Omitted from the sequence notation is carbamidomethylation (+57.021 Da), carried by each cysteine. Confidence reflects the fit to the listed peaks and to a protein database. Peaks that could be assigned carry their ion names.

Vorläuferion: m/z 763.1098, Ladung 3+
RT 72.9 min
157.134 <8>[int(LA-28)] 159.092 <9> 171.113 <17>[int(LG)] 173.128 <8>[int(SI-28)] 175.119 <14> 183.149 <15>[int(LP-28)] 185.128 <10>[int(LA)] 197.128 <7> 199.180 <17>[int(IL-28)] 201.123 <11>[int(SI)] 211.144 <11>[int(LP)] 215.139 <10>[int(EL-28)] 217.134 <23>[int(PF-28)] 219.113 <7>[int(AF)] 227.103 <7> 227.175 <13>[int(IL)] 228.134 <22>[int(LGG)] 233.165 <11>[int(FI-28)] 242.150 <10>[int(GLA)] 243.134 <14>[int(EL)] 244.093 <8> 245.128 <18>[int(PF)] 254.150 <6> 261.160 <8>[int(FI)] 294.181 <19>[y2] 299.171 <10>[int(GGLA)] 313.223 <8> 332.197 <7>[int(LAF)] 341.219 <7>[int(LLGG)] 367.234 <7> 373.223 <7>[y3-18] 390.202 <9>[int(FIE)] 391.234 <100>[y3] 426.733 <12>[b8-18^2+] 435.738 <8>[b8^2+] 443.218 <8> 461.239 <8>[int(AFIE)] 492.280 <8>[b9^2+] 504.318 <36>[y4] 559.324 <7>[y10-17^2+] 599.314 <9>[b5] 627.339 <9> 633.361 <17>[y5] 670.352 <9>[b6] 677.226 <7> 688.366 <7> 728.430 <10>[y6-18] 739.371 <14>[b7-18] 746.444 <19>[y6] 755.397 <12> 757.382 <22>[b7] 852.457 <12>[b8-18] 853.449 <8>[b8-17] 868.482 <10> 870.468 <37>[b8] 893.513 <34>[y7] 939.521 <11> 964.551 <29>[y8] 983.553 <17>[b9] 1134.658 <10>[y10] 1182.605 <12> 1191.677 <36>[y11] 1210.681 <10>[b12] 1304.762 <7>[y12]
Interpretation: NNKELASILLGGLAFIELPFK (99%)
Modified residues: none
Elemental formula: C108H175N25O29
Error: +3.9 ppm
Matched intensity: 84%
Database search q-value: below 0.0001
From protein: Arginine deiminase (arcA, B6EMS7)
Taxon: Aliivibrio salmonicida
Precursor neutral mass: 2286.308 Da

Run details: The sample was taken from Aliivibrio salmonicida LFI1238. The enzyme used for digestion was trypsin. Acquisition details: instrument Q Exactive, fragmentation HCD.